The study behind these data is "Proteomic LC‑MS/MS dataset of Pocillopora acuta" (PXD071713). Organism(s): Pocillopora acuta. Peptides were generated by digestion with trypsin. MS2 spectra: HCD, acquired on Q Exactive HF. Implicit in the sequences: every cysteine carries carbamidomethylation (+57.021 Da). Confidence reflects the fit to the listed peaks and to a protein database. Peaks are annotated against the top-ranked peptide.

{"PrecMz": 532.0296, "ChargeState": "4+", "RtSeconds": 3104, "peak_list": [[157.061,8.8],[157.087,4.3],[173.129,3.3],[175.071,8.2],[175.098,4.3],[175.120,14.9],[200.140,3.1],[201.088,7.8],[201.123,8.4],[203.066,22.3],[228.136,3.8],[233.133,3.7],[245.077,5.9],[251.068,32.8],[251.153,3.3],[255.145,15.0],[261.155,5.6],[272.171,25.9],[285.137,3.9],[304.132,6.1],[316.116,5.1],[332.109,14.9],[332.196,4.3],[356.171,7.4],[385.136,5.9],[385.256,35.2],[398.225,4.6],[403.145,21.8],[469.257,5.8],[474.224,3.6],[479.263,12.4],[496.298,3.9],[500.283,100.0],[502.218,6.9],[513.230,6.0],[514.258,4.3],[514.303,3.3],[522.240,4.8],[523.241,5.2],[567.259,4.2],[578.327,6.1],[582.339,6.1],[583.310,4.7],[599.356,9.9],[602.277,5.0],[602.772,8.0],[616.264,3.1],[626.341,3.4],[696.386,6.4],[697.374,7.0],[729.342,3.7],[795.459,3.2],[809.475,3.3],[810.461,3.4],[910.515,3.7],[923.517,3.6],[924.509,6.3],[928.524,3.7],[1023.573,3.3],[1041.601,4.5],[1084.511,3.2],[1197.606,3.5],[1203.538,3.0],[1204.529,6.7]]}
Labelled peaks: y1 175.120 | y2 272.171 | y3 385.256 | y4 500.283 | y5 599.356 | y8 928.524 | y9 1041.601 | b2 203.066 | b3 332.109 | b4 403.145 | b5 502.218 | b6 616.264 | b7 729.342 | b10 1084.511 | b11 1197.606 | y2-NH3 255.145 | y8-H2O 910.515 | y9-H2O 1023.573 | b4-H2O 385.136 | a2 175.071 | a5 474.224 | int(TV-CO) 173.129 | int(NL-CO) 200.140 | int(EA) 201.088 | int(TV) 201.123 | int(NL) 228.136 | int(DE) 245.077 | int(HI) 251.153 | int(FH) 285.137 | int(DEA) 316.116 | int(LAF) 332.196 | int(AFH) 356.171 | int(LAFH) 469.257 | int(HILN[Deamidated]) 479.263
Proposed sequence: SDEAVNLAFHILN[Deamidated]TVDIPR
Estimated confidence: fairly confident, 90%
Modified residues: deamidation on N13
Elemental formula: C94H149N25O31
Calculated monoisotopic mass: 2124.0851 Da
Precursor error: +2.0 ppm
Cleavages seen: 13 of 18
Stretches of unproven order: S1-D2, A8-H10, L12-T14